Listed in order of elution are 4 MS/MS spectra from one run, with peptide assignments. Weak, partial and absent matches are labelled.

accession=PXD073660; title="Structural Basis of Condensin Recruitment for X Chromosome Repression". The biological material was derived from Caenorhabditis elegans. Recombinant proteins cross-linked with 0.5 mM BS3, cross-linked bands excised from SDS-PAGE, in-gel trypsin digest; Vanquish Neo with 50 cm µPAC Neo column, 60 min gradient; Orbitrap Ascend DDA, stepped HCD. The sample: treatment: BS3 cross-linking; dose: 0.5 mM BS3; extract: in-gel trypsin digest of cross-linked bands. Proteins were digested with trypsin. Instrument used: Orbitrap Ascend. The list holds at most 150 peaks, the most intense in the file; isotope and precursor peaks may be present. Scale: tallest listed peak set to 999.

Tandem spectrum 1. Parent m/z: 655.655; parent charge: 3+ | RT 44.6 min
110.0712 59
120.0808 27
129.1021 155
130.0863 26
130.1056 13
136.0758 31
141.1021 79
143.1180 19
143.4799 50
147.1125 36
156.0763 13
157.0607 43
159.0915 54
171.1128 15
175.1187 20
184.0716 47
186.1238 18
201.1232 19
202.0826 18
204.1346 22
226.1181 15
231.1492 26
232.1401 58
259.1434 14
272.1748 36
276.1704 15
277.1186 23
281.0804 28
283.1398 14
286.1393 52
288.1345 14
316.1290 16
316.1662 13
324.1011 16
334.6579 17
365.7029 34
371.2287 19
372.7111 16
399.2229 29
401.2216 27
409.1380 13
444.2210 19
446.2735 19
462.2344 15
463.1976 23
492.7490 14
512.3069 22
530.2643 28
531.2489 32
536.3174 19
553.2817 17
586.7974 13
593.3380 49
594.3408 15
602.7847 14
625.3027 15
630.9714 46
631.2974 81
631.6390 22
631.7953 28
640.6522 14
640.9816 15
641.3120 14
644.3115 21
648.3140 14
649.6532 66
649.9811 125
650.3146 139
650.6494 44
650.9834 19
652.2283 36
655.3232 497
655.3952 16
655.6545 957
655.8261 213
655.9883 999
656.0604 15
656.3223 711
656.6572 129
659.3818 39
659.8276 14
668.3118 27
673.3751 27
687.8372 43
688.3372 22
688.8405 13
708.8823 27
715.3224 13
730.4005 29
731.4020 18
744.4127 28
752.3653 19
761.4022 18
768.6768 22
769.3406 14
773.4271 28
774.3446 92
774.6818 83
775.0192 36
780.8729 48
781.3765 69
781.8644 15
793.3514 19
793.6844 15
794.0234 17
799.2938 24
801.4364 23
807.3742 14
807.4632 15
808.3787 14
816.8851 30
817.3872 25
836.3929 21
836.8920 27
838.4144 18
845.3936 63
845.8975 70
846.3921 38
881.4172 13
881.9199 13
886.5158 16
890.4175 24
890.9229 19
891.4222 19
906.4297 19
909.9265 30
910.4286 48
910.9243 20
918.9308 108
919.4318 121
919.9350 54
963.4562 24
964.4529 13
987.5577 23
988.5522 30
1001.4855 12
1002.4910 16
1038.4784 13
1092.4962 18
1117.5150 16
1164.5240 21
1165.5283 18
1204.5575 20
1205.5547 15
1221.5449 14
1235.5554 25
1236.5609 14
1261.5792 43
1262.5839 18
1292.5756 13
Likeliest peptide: no confident match

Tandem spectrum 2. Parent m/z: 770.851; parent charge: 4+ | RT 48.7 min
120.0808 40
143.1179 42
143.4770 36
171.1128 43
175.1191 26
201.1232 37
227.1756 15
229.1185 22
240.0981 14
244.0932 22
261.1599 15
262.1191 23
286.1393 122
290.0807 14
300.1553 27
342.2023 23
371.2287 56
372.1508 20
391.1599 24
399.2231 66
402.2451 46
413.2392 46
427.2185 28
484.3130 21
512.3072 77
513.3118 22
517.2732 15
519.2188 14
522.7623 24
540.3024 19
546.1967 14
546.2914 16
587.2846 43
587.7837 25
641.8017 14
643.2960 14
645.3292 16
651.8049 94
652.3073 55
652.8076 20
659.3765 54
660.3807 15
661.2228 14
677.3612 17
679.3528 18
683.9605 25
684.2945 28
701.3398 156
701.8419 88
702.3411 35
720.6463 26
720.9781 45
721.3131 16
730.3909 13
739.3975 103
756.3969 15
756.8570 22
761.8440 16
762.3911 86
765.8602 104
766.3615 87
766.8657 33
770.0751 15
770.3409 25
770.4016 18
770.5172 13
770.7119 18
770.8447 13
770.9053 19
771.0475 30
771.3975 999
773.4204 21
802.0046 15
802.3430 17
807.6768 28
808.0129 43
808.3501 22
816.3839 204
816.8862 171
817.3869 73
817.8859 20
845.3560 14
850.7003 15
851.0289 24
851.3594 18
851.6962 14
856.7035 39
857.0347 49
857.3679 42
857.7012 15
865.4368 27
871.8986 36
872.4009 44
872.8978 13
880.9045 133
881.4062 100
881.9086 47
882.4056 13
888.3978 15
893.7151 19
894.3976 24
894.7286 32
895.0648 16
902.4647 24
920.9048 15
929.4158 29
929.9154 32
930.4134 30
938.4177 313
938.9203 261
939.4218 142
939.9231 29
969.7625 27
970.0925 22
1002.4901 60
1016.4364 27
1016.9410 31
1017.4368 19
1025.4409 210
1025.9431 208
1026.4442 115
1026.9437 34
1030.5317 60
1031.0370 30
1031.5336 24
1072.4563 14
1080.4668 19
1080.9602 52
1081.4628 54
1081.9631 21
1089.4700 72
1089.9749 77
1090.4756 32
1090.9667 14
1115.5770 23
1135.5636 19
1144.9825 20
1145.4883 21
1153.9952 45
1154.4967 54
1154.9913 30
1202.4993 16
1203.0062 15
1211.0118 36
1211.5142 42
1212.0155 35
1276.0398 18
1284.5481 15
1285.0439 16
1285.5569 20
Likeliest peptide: no confident match

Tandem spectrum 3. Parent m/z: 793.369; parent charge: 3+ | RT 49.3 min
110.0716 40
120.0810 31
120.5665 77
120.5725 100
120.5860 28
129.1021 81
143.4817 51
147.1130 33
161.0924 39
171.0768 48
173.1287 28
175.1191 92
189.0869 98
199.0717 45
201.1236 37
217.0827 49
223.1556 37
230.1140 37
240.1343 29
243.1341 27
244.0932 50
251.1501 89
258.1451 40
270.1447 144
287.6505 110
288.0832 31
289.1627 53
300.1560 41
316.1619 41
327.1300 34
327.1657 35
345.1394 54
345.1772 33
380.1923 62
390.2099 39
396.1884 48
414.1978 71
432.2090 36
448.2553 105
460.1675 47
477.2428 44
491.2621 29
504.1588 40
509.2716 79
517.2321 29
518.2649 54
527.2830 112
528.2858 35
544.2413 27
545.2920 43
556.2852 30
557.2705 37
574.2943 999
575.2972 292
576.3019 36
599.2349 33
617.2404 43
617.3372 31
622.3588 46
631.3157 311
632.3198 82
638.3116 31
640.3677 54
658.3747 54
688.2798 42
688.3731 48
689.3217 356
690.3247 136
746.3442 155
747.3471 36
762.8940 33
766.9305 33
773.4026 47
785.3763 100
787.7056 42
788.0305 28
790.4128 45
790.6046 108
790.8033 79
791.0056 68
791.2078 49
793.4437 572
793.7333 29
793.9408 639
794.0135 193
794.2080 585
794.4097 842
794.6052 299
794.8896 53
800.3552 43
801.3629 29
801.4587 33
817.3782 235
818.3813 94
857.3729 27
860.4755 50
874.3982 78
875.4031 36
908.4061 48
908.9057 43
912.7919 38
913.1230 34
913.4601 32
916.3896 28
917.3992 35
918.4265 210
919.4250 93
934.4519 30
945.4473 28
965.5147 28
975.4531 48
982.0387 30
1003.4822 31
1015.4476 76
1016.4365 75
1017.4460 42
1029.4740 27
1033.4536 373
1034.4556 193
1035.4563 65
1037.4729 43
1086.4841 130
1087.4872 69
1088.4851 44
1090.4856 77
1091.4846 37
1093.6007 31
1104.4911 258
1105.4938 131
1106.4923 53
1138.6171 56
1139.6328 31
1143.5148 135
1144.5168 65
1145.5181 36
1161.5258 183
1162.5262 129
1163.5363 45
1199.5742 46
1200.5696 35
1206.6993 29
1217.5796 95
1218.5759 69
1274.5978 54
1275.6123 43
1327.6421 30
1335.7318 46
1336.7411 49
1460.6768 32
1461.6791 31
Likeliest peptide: STVGSILDDSE[Carbamidomethyl]LADTQDPSTNR (50%) or STVGSILDD[Carbamidomethyl]SELADTQDPSTNR (20%) or none of these (30%)
Same sequence; the site is what is uncertain.
Peak annotations, assuming the first: 574.2943 [y5+] | 1033.4536 [y9+] | 689.3217 [y6+] | 575.2972 [y5+ M+1] | 1104.4911 [y10+] | 817.3782 [y7+] | 918.4265 [y8+] | 1034.4556 [y9+ M+1] | 1161.5258 [b11+] | 270.1447 [b3-H2O+] | 690.3247 [y6+ M+1] | 1143.5148 [b11-H2O+] | 1105.4938 [y10+ M+1] | 1086.4841 [y10-H2O+] | 1162.5262 [b11+ M+1] | 527.2830 [b6-H2O+] | 287.6505 [y5++] | 189.0869 [b2+] | 1217.5796 [y11+] | 818.3813 [y7+ M+1] | 919.4250 [y8+ M+1] | 175.1191 [y1+] | 1015.4476 [y9-H2O+] | 1016.4365 [y9-NH3+] | 414.1978 [b5-H2O+] | 1087.4872 [y10-H2O+ M+1] | 1218.5759 [y11+ M+1] | 1144.5168 [b11-H2O+ M+1] | 1035.4563 [y9+ M+2] | 640.3677 [b7-H2O+] | 658.3747 [b7+] | 345.1394 [DTQ internal] | 1106.4923 [y10+ M+2] | 289.1627 [y2+] | 244.0932 [QD internal] | 217.0827 [DT internal] | 171.0768 [b2-H2O+] | 975.4531 [b10+] | 908.4061 [y16-H2O++] | 773.4026 [b8+] | 460.1675 [DTQD internal] | 1199.5742 [y11-H2O+] | 1163.5363 [b11+ M+2] | 199.0717 [DT-H2O internal] | 477.2428 [y4+] | 1088.4851 [y10-H2O+ M+2] | 1037.4729 [y19-NH3++] | 800.3552 [y7-NH3+] | 908.9057 [y16-H2O++ M+1] | 545.2920 [b6+] | 1017.4460 [y9-NH3+ M+1] | 300.1560 [E[Carbamidomethyl]L internal] | 258.1451 [TVG internal] | 504.1588 [DDSE[Carbamidomethyl] internal] | 390.2099 [y3+] | 161.0924 [a2+] | 230.1140 [TQ internal] | 557.2705 [y5-NH3+] | 201.1236 [TV internal] | 576.3019 [y5+ M+2] | 1145.5181 [b11-H2O+ M+2] | 432.2090 [b5+] | 528.2858 [b6-H2O+ M+1] | 1200.5696 [y11-H2O+ M+1] | 327.1657 [b4-H2O+] | 917.3992 [y16++] | 327.1300 [DTQ-H2O internal] | 345.1772 [b4+] | 1460.6768 [b14+] | 1461.6791 [b14+ M+1] | 556.2852 [y5-H2O+] | 1327.6421 [b13-H2O+] | 240.1343 [TVG-H2O internal] | 801.3629 [y7-NH3+ M+1] | 517.2321 [y9++] | 173.1287 [TV-CO internal] | 544.2413 [y10-NH3++]

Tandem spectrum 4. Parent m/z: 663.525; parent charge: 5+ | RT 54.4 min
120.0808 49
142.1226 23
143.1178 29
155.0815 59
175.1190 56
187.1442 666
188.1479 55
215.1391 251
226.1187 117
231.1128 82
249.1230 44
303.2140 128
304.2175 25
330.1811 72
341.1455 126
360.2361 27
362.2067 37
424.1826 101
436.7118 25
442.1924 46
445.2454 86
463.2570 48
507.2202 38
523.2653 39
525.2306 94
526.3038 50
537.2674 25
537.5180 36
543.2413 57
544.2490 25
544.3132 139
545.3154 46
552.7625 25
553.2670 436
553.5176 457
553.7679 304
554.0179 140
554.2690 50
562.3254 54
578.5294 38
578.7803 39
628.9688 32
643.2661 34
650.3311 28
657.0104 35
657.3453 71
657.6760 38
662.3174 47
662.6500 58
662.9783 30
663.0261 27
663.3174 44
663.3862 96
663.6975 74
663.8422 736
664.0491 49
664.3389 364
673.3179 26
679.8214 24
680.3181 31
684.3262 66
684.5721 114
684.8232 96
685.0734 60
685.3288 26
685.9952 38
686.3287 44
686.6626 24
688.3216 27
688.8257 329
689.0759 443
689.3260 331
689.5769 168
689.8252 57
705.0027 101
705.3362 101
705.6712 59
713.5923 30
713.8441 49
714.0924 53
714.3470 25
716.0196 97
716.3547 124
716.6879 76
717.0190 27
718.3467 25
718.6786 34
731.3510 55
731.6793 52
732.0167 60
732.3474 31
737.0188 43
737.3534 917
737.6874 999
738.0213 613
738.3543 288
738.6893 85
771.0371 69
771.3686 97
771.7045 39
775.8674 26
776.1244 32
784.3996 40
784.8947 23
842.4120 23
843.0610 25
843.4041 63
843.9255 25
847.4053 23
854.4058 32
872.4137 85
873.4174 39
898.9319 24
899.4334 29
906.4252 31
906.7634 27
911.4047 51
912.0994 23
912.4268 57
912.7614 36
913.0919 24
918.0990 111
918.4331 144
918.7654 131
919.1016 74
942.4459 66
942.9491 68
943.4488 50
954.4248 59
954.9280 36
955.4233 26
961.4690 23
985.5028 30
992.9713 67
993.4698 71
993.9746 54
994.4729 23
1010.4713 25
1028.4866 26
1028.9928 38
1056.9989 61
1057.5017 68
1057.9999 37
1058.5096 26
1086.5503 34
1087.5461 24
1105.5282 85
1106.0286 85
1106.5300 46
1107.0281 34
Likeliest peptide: TIFTVPQDTTPGATSNDLHH[Carbamidomethyl]LVSVM[Oxidation]C[Carbamidomethyl]DKR (35%) or TIFTVPQDTTPGATSNDLH[Carbamidomethyl]HLVSVM[Oxidation]C[Carbamidomethyl]DKR (35%) or none of these (30%)
Same sequence; the site is what is uncertain.
Peak annotations, assuming the first: 737.6874 [y19+++ M+1] | 737.3534 [y19+++] | 187.1442 [a2+] | 738.0213 [y19+++ M+2] | 738.3543 [y19+++ M+3] | 215.1391 [b2+] | 918.4331 [y24+++ M+1] | 544.3132 [b5-H2O+] | 918.7654 [y24+++ M+2] | 303.2140 [y2+] | 341.1455 [PQD internal] | 226.1187 [PQ internal] | 918.0990 [y24+++] | 705.3362 [y18+++ M+1] | 705.0027 [y18+++] | 771.3686 [y20+++ M+1] | 445.2454 [b4-H2O+] | 1106.0286 [y19++ M+1] | 1105.5282 [y19++] | 231.1128 [FT-H2O internal] | 919.1016 [y24+++ M+3] | 993.4698 [y16++ M+1] | 771.0371 [y20+++] | 942.9491 [y15++ M+1] | 1057.5017 [y18++ M+1] | 992.9713 [y16++] | 942.4459 [y15++] | 1056.9989 [y18++] | 155.0815 [PG internal] | 705.6712 [y18+++ M+2] | 543.2413 [PQDTT internal] | 175.1190 [y1+] | 188.1479 [a2+ M+1] | 993.9746 [y16++ M+2] | 562.3254 [b5+] | 911.4047 [y7+] | 943.4488 [y15++ M+2] | 120.0808 [Imm-F] | 463.2570 [b4+] | 442.1924 [PQDT internal] | 545.3154 [b5-H2O+ M+1] | 1106.5300 [y19++ M+2] | 249.1230 [FT internal] | 686.3287 [y17+++ M+1] | 784.3996 [y12++] | 523.2653 [y12+++] | 771.7045 [y20+++ M+2] | 1028.9928 [y17++ M+1] | 685.9952 [y17+++] | 1057.9999 [y18++ M+2] | 362.2067 [b3+] | 1086.5503 [b10-H2O+] | 1107.0281 [y19++ M+3] | 985.5028 [b9-H2O+] | 899.4334 [y14++ M+1] | 1058.5096 [y18++ M+3] | 1028.4866 [y17++] | 843.0610 [y22+++] | 304.2175 [y2+ M+1] | 1010.4713 [y8+] | 544.2490 [PQDTT internal M+1] | 686.6626 [y17+++ M+2] | 1087.5461 [b10-H2O+ M+1] | 898.9319 [y14++] | 847.4053 [y7-CH4SO+] | 994.4729 [y16++ M+3] | 784.8947 [y12++ M+1]